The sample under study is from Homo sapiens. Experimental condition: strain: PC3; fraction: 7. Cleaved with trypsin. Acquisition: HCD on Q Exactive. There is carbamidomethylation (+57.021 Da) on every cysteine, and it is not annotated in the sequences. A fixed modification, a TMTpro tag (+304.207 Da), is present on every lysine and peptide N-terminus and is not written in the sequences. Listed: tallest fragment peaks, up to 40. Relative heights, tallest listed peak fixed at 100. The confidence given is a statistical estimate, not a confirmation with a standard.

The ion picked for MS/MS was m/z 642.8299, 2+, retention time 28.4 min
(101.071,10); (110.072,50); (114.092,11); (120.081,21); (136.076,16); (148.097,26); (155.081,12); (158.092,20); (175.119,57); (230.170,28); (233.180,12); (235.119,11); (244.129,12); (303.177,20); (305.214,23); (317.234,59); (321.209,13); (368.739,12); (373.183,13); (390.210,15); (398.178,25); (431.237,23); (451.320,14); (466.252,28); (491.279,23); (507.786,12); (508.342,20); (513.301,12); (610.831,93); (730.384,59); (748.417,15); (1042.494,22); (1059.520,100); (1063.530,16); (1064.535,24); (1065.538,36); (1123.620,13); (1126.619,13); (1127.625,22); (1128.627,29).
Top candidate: ADLSGM[+15.9949]SGAR, 99%
PTMs: oxidation on M6
Calculated mass: 1283.6464 Da
Explained intensity: 33%
Measured neutral mass: 1283.645 Da
Peak labels: y1 = 175.119; y3 = 303.177; y4 = 390.210; b2 = 491.279; b5 = 748.417; y1-NH3 = 158.092; y4-NH3 = 373.183; y8-CH4SO = 730.384; prec-CH4SO²⁺ = 610.831; intact tag = 305.214